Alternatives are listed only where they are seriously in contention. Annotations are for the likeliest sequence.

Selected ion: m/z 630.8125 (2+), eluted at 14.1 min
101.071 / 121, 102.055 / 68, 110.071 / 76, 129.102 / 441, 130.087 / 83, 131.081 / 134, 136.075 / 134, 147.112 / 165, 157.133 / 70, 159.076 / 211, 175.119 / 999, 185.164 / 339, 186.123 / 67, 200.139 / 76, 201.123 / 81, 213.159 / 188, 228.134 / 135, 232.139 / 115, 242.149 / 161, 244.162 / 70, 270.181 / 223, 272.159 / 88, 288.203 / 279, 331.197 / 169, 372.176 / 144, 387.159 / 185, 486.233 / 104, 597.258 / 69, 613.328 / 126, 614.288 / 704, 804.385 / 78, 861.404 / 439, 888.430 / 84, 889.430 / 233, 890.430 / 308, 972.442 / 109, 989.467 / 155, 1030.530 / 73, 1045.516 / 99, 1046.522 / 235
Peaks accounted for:
175.119,y1
232.139,y2
804.385,y7
861.404,y8
989.467,y9
159.076,b2
272.159,b3
972.442,y9-NH3
486.233,y9-H2O²⁺
131.081,a2
244.162,a3
101.071,Imm-Q
102.055,Imm-E
What it could be:
1. SALQGTNDEIGR (confidence 99%)
Intensity explained: 35%
Cleavages seen: 6 of 11
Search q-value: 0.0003
Measured neutral mass: 1259.610 Da

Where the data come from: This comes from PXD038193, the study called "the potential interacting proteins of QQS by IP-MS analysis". Species of origin: Arabidopsis thaliana. Recorded for this sample: material: anthers; time: flower stage 12-15; genotype: wild type; extract: anti-FLAG immunoprecipitation. Protease for the digest: trypsin. The peptide ions were fragmented by HCD; the mass spectrometer was LTQ.